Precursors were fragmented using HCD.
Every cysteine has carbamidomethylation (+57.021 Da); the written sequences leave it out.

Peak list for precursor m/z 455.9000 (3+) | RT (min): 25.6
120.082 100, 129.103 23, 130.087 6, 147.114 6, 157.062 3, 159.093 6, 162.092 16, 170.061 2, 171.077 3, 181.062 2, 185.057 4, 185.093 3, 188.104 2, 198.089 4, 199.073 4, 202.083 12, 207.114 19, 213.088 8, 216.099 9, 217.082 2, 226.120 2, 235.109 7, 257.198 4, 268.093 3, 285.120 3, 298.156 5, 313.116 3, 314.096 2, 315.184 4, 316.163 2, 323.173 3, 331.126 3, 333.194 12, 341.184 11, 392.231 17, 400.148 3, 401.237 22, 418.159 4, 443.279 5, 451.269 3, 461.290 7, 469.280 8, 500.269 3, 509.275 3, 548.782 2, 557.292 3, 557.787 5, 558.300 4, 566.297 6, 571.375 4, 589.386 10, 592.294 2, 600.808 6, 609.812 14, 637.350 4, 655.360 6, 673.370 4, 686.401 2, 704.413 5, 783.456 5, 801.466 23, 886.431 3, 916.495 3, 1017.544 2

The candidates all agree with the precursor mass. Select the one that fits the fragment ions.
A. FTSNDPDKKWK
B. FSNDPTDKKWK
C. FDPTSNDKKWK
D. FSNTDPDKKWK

(D)
b and y ions matched in the spectrum: 9 for A, 10 for B, 6 for C and 13 for D.

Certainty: 99%
Ions assigned: [(120.082, "imm F"), (801.466, "y_6"), (129.103, "y_1-18"), (401.237, "y_6^2+"), (207.114, "a_2"), (392.231, "y_6-18^2+"), (609.812, "y_10^2+"), (333.194, "y_2"), (202.083, "int SN"), (341.184, "int PDK"), (589.386, "y_4"), (216.099, "int NT"), (213.088, "int DP"), (469.280, "int PDKK"), (461.290, "y_3"), (235.109, "b_2"), (655.360, "int PDKKW"), (159.093, "imm W"), (566.297, "y_9^2+"), (147.114, "y_1"), (600.808, "y_10-18^2+"), (130.087, "y_1-17"), (783.456, "y_6-18"), (704.413, "y_5"), (557.787, "y_9-17^2+"), (443.279, "y_3-18"), (315.184, "y_2-18"), (199.073, "int TD-18"), (571.375, "y_4-18"), (418.159, "int SNTD"), (257.198, "int KK"), (198.089, "int NT-18"), (185.093, "int DP-28"), (509.275, "y_8^2+"), (916.495, "y_7"), (557.292, "y_9-18^2+"), (331.126, "int NTD"), (500.269, "y_8-18^2+"), (313.116, "int NTD-18"), (188.104, "int NT-28"), (1017.544, "y_8"), (686.401, "y_5-18"), (217.082, "int TD")]